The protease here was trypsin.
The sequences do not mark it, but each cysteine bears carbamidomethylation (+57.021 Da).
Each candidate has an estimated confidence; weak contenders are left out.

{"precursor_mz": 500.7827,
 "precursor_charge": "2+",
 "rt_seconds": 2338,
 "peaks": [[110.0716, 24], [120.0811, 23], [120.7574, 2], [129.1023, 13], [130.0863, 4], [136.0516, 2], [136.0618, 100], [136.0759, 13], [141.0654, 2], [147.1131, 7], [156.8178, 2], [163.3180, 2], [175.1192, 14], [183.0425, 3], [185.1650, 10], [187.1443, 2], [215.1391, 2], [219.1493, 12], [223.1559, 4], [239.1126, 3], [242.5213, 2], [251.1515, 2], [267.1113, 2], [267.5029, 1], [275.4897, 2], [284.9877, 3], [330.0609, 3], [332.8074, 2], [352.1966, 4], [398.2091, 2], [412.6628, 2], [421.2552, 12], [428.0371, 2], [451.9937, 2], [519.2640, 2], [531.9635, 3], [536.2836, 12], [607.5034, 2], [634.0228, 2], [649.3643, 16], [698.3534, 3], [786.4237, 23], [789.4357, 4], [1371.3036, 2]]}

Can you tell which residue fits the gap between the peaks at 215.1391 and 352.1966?
The gap is 137.0575, which matches histidine (H), residue mass 137.0589.

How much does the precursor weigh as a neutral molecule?
The m/z less the proton mass (1.00728), all multiplied by 2, is 999.551 Da.

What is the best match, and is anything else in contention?
LTHIDFVR
Probability: 0.98
Other possibilities: nothing close

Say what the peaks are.
175.12 y1 +R, 421.26 y3 +FV, 536.28 y4 +D, 649.36 y5 +I, 786.42 y6 +H, 215.14 b2 +LT, 352.20 b3 +H, 187.14 a2, 110.07 imm. H, 120.08 imm. F

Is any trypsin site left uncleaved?
The peptide contains none.

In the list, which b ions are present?
b2 and b3.

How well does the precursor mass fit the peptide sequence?
theoretical_mz=500.7824; error=+0.7 ppm.